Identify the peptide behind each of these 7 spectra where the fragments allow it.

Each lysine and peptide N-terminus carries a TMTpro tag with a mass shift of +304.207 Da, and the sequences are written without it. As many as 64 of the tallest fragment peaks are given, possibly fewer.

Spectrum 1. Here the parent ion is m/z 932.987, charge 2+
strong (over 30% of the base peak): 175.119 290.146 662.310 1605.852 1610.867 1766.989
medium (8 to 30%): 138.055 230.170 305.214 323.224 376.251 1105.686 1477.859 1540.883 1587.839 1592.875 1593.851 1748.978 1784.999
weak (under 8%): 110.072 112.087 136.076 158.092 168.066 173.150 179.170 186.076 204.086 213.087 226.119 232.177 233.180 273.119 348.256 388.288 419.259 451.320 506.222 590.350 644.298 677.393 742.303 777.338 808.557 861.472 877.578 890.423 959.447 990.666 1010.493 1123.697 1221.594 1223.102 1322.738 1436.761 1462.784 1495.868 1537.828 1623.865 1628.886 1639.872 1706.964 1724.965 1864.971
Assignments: 175.119 y1 | 290.146 y2 | 376.251 b1 | 808.557 b2 | 1123.697 b5 | 158.092 y1-NH3 | 273.119 y2-NH3 | 644.298 y6-H3PO4 | 959.447 y9-H3PO4 | 877.578 b3-H2O | 990.666 b4-H2O | 1105.686 b5-H2O | 1477.859 b9-H3PO4 | 1592.875 b10-H3PO4 | 348.256 a1 | 1864.971 precursor | 112.087 imm R-NH3 | 305.214 tag ion
Hits: {"AKSLDGVT(ph)N(deam)DR": "fairly confident, 90%"}
Theoretical neutral mass: 1863.9589 Da
Neutral mass: 1863.959 Da

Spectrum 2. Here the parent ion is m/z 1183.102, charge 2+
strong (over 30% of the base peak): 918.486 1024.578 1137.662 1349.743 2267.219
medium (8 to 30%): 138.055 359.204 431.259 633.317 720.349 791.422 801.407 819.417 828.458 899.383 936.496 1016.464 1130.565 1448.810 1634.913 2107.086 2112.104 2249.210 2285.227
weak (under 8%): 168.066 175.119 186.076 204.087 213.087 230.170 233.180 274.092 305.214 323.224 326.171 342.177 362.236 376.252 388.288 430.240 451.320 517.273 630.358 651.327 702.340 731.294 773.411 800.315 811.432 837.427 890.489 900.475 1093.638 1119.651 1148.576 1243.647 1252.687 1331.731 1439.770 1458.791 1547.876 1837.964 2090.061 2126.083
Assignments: 175.119 y1 | 359.204 y3 | 430.240 y4 | 517.273 y5 | 630.358 y6 | 828.458 y8 | 1024.578 y10 | 1137.662 y11 | 1252.687 y12 | 1349.743 y13 | 1448.810 y14 | 1547.876 y15 | 1634.913 y16 | 362.236 b1 | 731.294 b4 | 1016.464 b7 | 342.177 y3-NH3 | 811.432 y8-NH3 | 1119.651 y11-H2O | 1331.731 y13-H2O | 431.259 b2-H3PO4 | 633.317 b4-H3PO4 | 720.349 b5-H3PO4 | 800.315 b5-H2O | 819.417 b6-H3PO4 | 899.383 b6-H2O | 918.486 b7-H3PO4 | 1130.565 b9-H3PO4 | 1243.647 b10-H3PO4 | 1439.770 b12-H3PO4 | 213.087 PD internal | 326.171 PDL internal | 305.214 tag ion
Hits: {"GS(ph)SDSVVPDLPVPTISAPSR": "fairly confident, 95%"}
Theoretical neutral mass: 2364.1899 Da
Neutral mass: 2364.189 Da

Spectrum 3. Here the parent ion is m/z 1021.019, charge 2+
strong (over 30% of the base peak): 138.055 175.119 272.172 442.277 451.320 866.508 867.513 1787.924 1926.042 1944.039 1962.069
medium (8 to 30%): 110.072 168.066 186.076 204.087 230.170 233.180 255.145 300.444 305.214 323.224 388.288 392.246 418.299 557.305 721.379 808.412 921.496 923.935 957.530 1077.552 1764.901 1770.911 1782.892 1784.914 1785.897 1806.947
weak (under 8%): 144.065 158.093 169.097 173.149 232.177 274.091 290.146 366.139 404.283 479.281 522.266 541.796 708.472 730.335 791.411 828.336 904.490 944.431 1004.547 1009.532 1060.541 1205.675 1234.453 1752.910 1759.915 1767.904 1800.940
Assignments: 175.119 y1 | 272.172 y2 | 442.277 y4 | 557.305 y5 | 866.508 y8 | 392.246 b1 | 479.281 b2 | 721.379 b4 | 808.412 b5 | 921.496 b6 | 158.093 y1-NH3 | 255.145 y2-NH3 | 1077.552 b8-H3PO4 | 305.214 tag ion | 867.513 y8 13C
Hits: {"SSNQSISS(ph)PVLDAVPR": "leaning, 75%", "SSNQSIS(ph)SPVLDAVPR": "doubtful, 25%"}
Same sequence; the site is what is uncertain.
Neutral mass: 2040.023 Da

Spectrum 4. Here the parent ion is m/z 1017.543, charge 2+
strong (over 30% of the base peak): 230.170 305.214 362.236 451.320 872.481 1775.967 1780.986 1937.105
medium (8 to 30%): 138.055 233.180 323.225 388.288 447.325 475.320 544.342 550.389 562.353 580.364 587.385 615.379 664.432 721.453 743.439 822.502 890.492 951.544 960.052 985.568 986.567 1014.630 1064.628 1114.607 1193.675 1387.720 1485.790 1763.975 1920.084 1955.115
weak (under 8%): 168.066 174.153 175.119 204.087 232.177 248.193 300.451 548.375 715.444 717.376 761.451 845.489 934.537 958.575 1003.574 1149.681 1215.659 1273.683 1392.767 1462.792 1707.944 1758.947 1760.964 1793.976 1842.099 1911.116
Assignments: 451.320 y1 | 550.389 y2 | 664.432 y3 | 721.453 y4 | 362.236 b1 | 475.320 b2 | 562.353 b3 | 761.451 b5 | 890.492 b6 | 1003.574 b7 | 544.342 b3-H2O | 615.379 b4-H2O | 743.439 b5-H2O | 872.481 b6-H2O | 985.568 b7-H2O | 1114.607 b8-H2O | 1215.659 b9-H3PO4 | 1485.790 b12-H3PO4 | 447.325 a2 | 305.214 tag ion
Hits: {"GISAQEIQ(deam)T(ph)GNVK": "fairly confident, 90%"}
Theoretical neutral mass: 2033.0691 Da
Neutral mass: 2033.071 Da

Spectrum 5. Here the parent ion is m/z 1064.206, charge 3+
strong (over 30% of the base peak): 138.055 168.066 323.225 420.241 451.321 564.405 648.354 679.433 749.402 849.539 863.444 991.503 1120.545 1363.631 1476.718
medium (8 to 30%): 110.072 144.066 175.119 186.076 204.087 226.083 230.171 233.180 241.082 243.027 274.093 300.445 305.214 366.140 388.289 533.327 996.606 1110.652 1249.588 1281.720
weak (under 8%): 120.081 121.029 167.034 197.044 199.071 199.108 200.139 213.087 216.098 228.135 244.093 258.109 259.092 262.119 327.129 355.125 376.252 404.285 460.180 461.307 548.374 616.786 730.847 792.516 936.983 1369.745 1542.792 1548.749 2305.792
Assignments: 451.321 y1 | 564.405 y2 | 679.433 y3 | 792.516 y4 | 849.539 y5 | 996.606 y6 | 1110.652 y7 | 1281.720 y9 | 420.241 b1 | 533.327 b2 | 648.354 b3 | 749.402 b4 | 863.444 b5 | 991.503 b6 | 1120.545 b7 | 1249.588 b8 | 1363.631 b9 | 1476.718 b10 | 200.139 NI-CO internal | 216.098 TN internal | 226.083 EN-H2O internal | 228.135 NI internal | 241.082 EE-H2O internal | 244.093 EN internal | 258.109 QE internal | 259.092 EE internal | 262.119 NF internal | 120.081 imm F | 305.214 tag ion
Hits: {"DIDTNQEENIATSSSGNNFGLDLK": "confident, 99%"}
Theoretical neutral mass: 3189.5923 Da
Neutral mass: 3189.596 Da

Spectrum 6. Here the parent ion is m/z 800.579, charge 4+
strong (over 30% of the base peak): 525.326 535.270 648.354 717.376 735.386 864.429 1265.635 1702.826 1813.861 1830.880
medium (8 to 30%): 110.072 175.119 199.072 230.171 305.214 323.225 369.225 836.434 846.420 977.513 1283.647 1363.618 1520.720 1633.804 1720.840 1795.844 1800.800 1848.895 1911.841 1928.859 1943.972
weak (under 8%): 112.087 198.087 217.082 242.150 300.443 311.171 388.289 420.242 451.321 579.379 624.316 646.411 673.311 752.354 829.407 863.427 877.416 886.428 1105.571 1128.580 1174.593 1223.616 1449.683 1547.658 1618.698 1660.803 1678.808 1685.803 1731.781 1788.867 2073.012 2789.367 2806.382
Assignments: 175.119 y1 | 369.225 y3 | 525.326 y4 | 420.242 b1 | 535.270 b2 | 648.354 b3 | 735.386 b4 | 864.429 b5 | 977.513 b6 | 1105.571 b7 | 1363.618 y11-H3PO4 | 717.376 b4-H2O | 846.420 b5-H2O | 1174.593 b8-H3PO4 | 836.434 a5 | 199.072 SE-H2O internal | 217.082 SE internal | 242.150 IQ internal | 110.072 imm H | 112.087 imm R-NH3 | 305.214 tag ion
Hits: {"DDISEIQS(ph)LAS(ph)DHS(ph)GRS(ph)HDRPPR": "fairly confident, 90%"}
Theoretical neutral mass: 3198.2896 Da
Neutral mass: 3198.287 Da

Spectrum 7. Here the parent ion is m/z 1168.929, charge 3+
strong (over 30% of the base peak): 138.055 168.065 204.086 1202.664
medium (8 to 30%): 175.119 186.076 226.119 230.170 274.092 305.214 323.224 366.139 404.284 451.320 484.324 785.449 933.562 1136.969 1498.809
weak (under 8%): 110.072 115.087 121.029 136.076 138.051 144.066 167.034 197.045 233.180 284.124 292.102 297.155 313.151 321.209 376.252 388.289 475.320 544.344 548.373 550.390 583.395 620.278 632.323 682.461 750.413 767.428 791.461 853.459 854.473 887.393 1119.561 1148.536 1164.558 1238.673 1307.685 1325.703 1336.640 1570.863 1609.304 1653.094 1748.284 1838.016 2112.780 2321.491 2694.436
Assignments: 175.119 y1 | 484.324 y4 | 583.395 y5 | 682.461 y6 | 933.562 y8 | 1202.664 y11 | 1498.809 y14 | 404.284 b1 | 475.320 b2 | 1336.640 b11 | 544.344 b3-H2O | 785.449 b6-H3PO4 | 1148.536 b9-H2O | 1238.673 b11-H3PO4 | 1325.703 b12-H3PO4 | 226.119 APG internal | 284.124 PGE internal | 297.155 QAP internal | 313.151 SPQ internal | 620.278 PGDNHV internal | 110.072 imm H | 305.214 tag ion
Hits: {"VASGPS(ph)PGEGISPQSAQAPQAPGDNHVVPVLR with an M+1 precursor": "tentative, 55%", "VAS(ph)GPSPGEGISPQSAQAPQAPGDNHVVPVLR with an M+1 precursor": "doubtful, 35%"}
Same sequence; the site is what is uncertain.
Neutral mass: 3503.765 Da (M+1 peak)

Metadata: Organism(s): Homo sapiens. SP3 digestion with Lys-C/trypsin, serial TiO2 then Fe-NTA phosphopeptide enrichment, TMTpro labelling, high-pH reversed-phase fractionation into 12 fractions, nanoLC C18 on Q Exactive HF-X, MS2 by HCD. Enzymatic digestion was performed using trypsin. The mass spectrometer was Q Exactive HF-X. The peak lists were processed by MaxQuant, which moves fragments of known charge to their 1+ m/z.